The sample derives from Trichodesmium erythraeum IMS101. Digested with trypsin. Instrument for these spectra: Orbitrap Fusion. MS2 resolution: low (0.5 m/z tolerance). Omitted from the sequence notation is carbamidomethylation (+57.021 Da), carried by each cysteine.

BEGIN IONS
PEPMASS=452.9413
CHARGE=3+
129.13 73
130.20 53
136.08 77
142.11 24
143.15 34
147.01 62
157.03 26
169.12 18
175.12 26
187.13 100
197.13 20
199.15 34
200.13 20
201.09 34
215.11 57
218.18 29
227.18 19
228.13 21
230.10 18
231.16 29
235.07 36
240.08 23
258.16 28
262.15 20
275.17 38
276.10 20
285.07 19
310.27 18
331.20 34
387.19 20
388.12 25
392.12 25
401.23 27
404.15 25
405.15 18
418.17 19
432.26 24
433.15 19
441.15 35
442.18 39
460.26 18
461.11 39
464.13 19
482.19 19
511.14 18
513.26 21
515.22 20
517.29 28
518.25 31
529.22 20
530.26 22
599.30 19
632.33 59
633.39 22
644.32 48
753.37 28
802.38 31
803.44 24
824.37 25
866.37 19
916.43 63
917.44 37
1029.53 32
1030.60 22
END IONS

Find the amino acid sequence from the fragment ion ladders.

The neutral mass is 1355.802 Da for the 3+ precursor at m/z 452.9413.

The y ladder begins at 19.018 (water plus a proton) and is read from the C-terminus:
y1 147.01: +127.99 = K/Q
y2 275.17: +128.16 = K/Q
y3 404.15: +128.98 = E
y4 517.29: +113.14 = L/I
y5 632.33: +115.04 = D
y7 802.38: +170.05 = perhaps A + V, or G + L/I (order unknown)
y8 916.43: +114.05 = N
y9 1029.53: +113.10 = L/I
Last y ion to MH+: 327.28 = a gap, not read here

For the b series, read from the N-terminus and start from a proton (1.007):
b2 215.11: +214.10 = perhaps D + V, or L/I + T (order unknown)
b4 441.15: +226.04 = perhaps E + P, or L/I + L/I (order unknown)

b 215.11 plus y 1029.53 differs from the neutral mass plus two protons by 113.18 = L/I

Sequence with mass gaps: [214.10 Da]LLN[170.05 Da]DLE(K/Q)(K/Q). Each L may be isoleucine.

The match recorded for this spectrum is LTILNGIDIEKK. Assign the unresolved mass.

214.10 = LT (calculated 214.132)
170.05 = GI (calculated 170.106)
Calculated mass 1355.802 Da; observed 1355.802 Da.

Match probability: 0.99
Explained peaks: 129.13 y1-H2O | 147.01 y1 | 187.13 a2 | 197.13 b2-H2O | 215.11 b2 | 258.16 y2-NH3 | 275.17 y2 | 387.19 y3-NH3 | 404.15 y3 | 441.15 b4 | 515.22 y9^2+ | 517.29 y4 | 632.33 y5 | 633.39 y5 M+1 | 802.38 y7 | 916.43 y8 | 917.44 y8 M+1 | 1029.53 y9 | 1030.60 y9 M+1